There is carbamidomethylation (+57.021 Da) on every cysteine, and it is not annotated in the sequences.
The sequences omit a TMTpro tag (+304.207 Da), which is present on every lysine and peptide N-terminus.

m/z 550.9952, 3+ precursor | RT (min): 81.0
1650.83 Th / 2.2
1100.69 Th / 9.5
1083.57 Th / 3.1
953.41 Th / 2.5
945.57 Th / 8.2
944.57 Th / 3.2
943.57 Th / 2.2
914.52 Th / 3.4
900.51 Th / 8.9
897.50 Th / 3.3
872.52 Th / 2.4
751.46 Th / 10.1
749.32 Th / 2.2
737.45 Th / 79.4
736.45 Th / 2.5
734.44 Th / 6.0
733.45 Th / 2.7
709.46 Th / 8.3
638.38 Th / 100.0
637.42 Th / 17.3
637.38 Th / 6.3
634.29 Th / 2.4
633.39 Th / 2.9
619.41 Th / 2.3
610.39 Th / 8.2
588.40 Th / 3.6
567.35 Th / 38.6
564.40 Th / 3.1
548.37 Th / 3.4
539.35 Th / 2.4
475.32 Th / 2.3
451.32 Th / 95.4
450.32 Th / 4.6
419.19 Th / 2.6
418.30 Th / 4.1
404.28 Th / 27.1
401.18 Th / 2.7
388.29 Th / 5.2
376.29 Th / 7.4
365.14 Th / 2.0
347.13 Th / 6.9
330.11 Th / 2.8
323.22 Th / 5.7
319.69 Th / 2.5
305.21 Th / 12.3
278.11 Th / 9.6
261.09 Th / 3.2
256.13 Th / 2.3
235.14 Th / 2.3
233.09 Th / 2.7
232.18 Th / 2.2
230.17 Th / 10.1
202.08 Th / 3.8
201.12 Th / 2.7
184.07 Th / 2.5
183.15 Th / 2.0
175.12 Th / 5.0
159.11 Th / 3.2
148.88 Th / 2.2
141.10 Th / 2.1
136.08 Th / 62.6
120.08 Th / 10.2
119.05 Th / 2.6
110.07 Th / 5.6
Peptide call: VYAVYNSVK
Estimated confidence: 99%
Competing matches: n/a
Modified residues: only the fixed ones
Formula: C65[13C]14H125N13[15N]4O20
Monoisotopic mass: 1649.9638 Da
Intensity explained: 78%
Backbone bonds with an ion: 7 of 8
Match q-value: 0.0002
Neutral mass: 1649.964 Da
Ions assigned:
1650.83 Th / 2.2 ?
1100.69 Th / 9.5 ?
1083.57 Th / 3.1 b7-H2O+
953.41 Th / 2.5 ?
945.57 Th / 8.2 ?
944.57 Th / 3.2 ?
943.57 Th / 2.2 ?
914.52 Th / 3.4 y5+
900.51 Th / 8.9 b5+
897.50 Th / 3.3 y5-NH3+
872.52 Th / 2.4 a5+
751.46 Th / 10.1 y4+
749.32 Th / 2.2 ?
737.45 Th / 79.4 b4+
736.45 Th / 2.5 ?
734.44 Th / 6.0 y4-NH3+
733.45 Th / 2.7 y4-H2O+
709.46 Th / 8.3 a4+
638.38 Th / 100.0 b3+
637.42 Th / 17.3 y3+
637.38 Th / 6.3 ?
634.29 Th / 2.4 ?
633.39 Th / 2.9 ?
619.41 Th / 2.3 y3-H2O+
610.39 Th / 8.2 a3+
588.40 Th / 3.6 ?
567.35 Th / 38.6 b2+
564.40 Th / 3.1 ?
548.37 Th / 3.4 ?
539.35 Th / 2.4 a2+
475.32 Th / 2.3 ?
451.32 Th / 95.4 y1+
450.32 Th / 4.6 ?
419.19 Th / 2.6 ?
418.30 Th / 4.1 ?
404.28 Th / 27.1 b1+
401.18 Th / 2.7 ?
388.29 Th / 5.2 ?
376.29 Th / 7.4 a1+
365.14 Th / 2.0 internal YNS
347.13 Th / 6.9 internal YNS-H2O
330.11 Th / 2.8 ?
323.22 Th / 5.7 ?
319.69 Th / 2.5 ?
305.21 Th / 12.3 intact tag
278.11 Th / 9.6 internal YN
261.09 Th / 3.2 ?
256.13 Th / 2.3 ?
235.14 Th / 2.3 ?
233.09 Th / 2.7 ?
232.18 Th / 2.2 ?
230.17 Th / 10.1 ?
202.08 Th / 3.8 internal NS
201.12 Th / 2.7 ?
184.07 Th / 2.5 internal NS-H2O
183.15 Th / 2.0 ?
175.12 Th / 5.0 ?
159.11 Th / 3.2 ?
148.88 Th / 2.2 ?
141.10 Th / 2.1 ?
136.08 Th / 62.6 Y immonium
120.08 Th / 10.2 ?
119.05 Th / 2.6 ?
110.07 Th / 5.6 ?

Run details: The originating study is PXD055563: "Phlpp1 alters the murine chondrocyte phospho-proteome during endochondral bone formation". The analysed material came from Mus musculus. Experimental condition: material: chondrocytes; extract: total protein (unenriched); fraction: 06. The digesting enzyme was trypsin. What were the spectra measured on? Orbitrap Fusion Lumos.